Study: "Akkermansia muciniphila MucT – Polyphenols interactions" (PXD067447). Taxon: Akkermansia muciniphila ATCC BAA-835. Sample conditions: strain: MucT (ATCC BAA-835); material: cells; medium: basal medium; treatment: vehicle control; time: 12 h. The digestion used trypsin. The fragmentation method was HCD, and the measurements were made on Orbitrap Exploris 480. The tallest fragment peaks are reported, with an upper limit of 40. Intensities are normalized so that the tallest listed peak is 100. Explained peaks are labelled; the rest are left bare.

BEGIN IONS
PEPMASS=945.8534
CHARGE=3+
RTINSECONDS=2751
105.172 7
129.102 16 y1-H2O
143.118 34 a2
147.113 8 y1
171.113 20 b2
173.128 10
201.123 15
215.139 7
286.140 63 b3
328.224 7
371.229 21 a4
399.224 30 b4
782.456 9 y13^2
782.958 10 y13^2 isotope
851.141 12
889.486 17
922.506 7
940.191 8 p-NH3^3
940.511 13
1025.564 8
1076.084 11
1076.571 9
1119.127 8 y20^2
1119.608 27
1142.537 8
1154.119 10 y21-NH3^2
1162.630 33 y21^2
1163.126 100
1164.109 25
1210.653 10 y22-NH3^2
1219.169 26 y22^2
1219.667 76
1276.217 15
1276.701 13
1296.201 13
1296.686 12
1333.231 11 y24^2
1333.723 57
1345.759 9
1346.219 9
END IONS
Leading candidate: AVDIISSTLAEGDRVVIRNFGTFQVK
Conf.: fairly confident
Mods: none | Elemental formula: C126H207N35O39 | Mass error: +3.3 ppm | Share of listed intensity explained: 39% | From protein: Histone family protein DNA-binding protein (Amuc_0281, B2UMR7) | Protein positions: 32-57 | Protein's organism: Akkermansia muciniphila